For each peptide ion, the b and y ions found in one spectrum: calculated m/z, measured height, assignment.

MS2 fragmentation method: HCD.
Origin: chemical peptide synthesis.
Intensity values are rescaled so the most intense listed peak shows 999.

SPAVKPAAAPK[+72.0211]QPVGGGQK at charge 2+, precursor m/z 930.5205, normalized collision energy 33
147.113 19 = y1, 185.092 155 = b2
256.129 999 = b3, 275.171 9 = y2
332.193 21 = y3, 355.198 357 = b4
389.214 40 = y4, 446.236 171 = y5
483.293 69 = b5, 534.296 28 = y10++
545.304 19 = y6, 580.345 24 = b6
642.357 519 = y7, 651.382 15 = b7
689.378 33 = y14++, 722.420 45 = b8
753.425 66 = y15++, 770.416 46 = y8
793.457 91 = b9, 970.532 19 = y9
1067.584 481 = y10, 1090.625 15 = b11
1138.621 156 = y11, 1209.659 99 = y12
1218.684 69 = b12, 1280.696 48 = y13
1377.749 891 = y14, 1414.805 18 = b14
1505.844 116 = y15, 1604.912 11 = y16

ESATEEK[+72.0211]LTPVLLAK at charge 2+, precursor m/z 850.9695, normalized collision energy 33
147.113 314 = y1, 217.082 130 = b2
218.150 503 = y2, 288.119 117 = b3
331.234 395 = y3, 389.167 98 = b4
444.318 366 = y4, 518.209 72 = b5
543.386 27 = y5, 640.439 999 = y6
647.252 55 = b6, 741.487 790 = y7
847.368 37 = b7, 854.571 675 = y8
1054.687 462 = y9, 1158.552 61 = b10
1183.730 454 = y10, 1312.772 236 = y11
1413.820 117 = y12, 1484.857 26 = y13

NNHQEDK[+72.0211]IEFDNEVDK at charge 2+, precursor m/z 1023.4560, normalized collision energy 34
147.113 692 = y1, 262.140 999 = y2
361.208 712 = y3, 366.152 892 = b3
490.251 269 = y4, 494.211 372 = b4
604.294 842 = y5, 623.253 253 = b5
719.321 437 = y6, 738.280 515 = b6
866.389 711 = y7, 909.413 438 = y14++
938.396 754 = b7, 995.432 828 = y8
1051.480 491 = b8, 1108.516 354 = y9
1180.523 376 = b9, 1308.632 383 = y10
1423.659 335 = y11, 1442.618 190 = b11
1552.701 560 = y12

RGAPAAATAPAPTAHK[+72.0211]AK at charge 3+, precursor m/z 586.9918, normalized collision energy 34
147.113 225 = y1, 262.651 85 = b6++
298.169 72 = b7++, 348.693 131 = b8++
384.212 48 = b9++, 412.735 537 = y7++
418.266 106 = y3, 453.257 354 = b5
496.780 170 = y9++, 524.294 536 = b6
555.325 183 = y4, 595.331 429 = b7
626.362 158 = y5, 696.379 330 = b8
727.410 155 = y6, 767.416 671 = b9
824.462 999 = y7, 895.500 240 = y8
935.506 82 = b11, 992.552 932 = y9
1063.589 87 = y10

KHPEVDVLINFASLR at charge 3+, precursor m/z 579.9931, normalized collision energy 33
175.119 224 = y1, 266.161 101 = b2
288.203 49 = y2, 353.680 82 = b6++
375.235 189 = y3, 403.214 127 = b7++
446.272 351 = y4, 459.756 81 = b8++
516.298 23 = b9++, 591.325 36 = b5
593.341 356 = y5, 706.352 195 = b6
707.383 999 = y6, 805.420 387 = b7
820.468 399 = y7, 918.504 457 = b8
933.552 91 = y8, 1031.588 40 = b9
1032.620 19 = y9, 1145.631 26 = b10
1147.647 15 = y10

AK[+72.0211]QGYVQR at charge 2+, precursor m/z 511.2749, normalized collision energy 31
175.119 211 = y1, 272.160 522 = b2
283.158 14 = y4++, 303.178 97 = y2
375.698 16 = y6++, 400.219 39 = b3
402.246 131 = y3, 457.241 17 = b4
475.756 121 = y7++, 565.309 93 = y4
620.304 6 = b5, 622.331 654 = y5
719.372 6 = b6, 750.389 999 = y6
847.431 7 = b7, 950.505 8 = y7

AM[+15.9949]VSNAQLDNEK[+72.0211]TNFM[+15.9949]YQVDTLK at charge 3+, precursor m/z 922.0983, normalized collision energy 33
147.113 835 = y1, 219.080 999 = b2
260.197 445 = y2, 318.148 466 = b3
361.245 279 = y3, 476.271 496 = y4
575.340 379 = y5, 590.260 522 = b6
866.462 945 = y7

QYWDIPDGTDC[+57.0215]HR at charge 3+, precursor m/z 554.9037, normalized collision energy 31
156.593 1 = y2++, 175.119 267 = y1
236.608 41 = y3++, 292.129 80 = b2
294.121 45 = y4++, 312.178 76 = y2
344.645 40 = y5++, 373.156 153 = y6++
430.669 81 = y7++, 472.209 201 = y3
478.208 19 = b3, 479.196 999 = y8++
535.738 110 = y9++, 587.235 161 = y4
593.235 58 = b4, 593.251 58 = y10++
686.291 1 = y11++, 706.320 26 = b5
744.796 1 = b12++, 745.305 339 = y6
860.332 314 = y7, 957.384 382 = y8
1070.468 15 = y9, 1185.495 19 = y10

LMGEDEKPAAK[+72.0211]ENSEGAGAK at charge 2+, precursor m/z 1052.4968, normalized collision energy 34
147.113 190 = y1, 245.132 194 = b2
275.171 249 = y3, 302.153 115 = b3
346.208 111 = y4, 403.230 475 = y5
532.273 106 = y6, 546.223 112 = b5
619.305 169 = y7, 651.320 98 = y13++
715.368 105 = y14++, 733.348 213 = y8
803.360 139 = b7, 862.390 200 = y9
1062.506 136 = y10, 1133.543 152 = y11
1301.633 999 = y13, 1429.728 102 = y14

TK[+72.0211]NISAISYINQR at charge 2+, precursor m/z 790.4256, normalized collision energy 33
175.119 999 = y1, 302.171 665 = b2
416.214 340 = b3, 417.220 181 = y3
780.400 364 = y6, 893.484 215 = y7
964.521 160 = y8, 1051.553 410 = y9
1164.637 189 = y10, 1278.680 550 = y11

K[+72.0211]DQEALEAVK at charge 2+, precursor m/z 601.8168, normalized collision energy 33
147.113 676 = y1, 246.181 726 = y2
316.150 844 = b2, 317.218 469 = y3
443.711 39 = b7++, 444.209 306 = b3
446.261 459 = y4, 559.345 382 = y5
573.251 135 = b4, 630.382 588 = y6
644.289 168 = b5, 757.373 67 = b6
759.425 558 = y7, 886.415 69 = b7
887.483 687 = y8, 957.452 55 = b8
1002.510 999 = y9

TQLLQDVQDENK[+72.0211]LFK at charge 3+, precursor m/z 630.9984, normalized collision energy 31
147.113 703 = y1, 204.136 10 = y3++
230.114 999 = b2, 294.181 434 = y2
304.194 27 = y4++, 343.198 889 = b3
361.216 10 = y5++, 407.265 235 = y3
456.282 491 = b4, 547.280 35 = y8++
584.340 151 = b5, 607.381 115 = y4
699.367 843 = b6, 721.424 325 = y5
742.865 72 = b12++, 798.436 25 = b7
799.407 17 = b13++, 850.467 289 = y6
895.470 290 = y14++, 926.494 28 = b8
965.494 615 = y7, 1093.552 348 = y8
1484.723 30 = b12

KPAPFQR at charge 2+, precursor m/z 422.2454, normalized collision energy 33
175.119 181 = y1, 274.153 150 = y4++
297.192 24 = b3, 303.178 66 = y2
450.246 382 = y3, 547.299 999 = y4
715.389 9 = y6

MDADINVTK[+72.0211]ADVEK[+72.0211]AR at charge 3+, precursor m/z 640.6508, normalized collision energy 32
175.119 800 = y1, 246.156 168 = y2
247.075 144 = b2, 288.161 30 = y4++
318.112 59 = b3, 433.139 107 = b4
446.272 205 = y3, 530.785 69 = y8++
546.223 8 = b5, 566.271 46 = b10++
575.315 464 = y4, 581.309 35 = y9++
660.266 72 = b6, 674.383 341 = y5
737.840 16 = b13++, 744.407 999 = y12++
759.334 87 = b7, 789.410 468 = y6
801.920 6 = y13++, 860.382 50 = b8
860.447 545 = y7, 1060.563 72 = y8
1161.611 109 = y9, 1374.722 7 = y11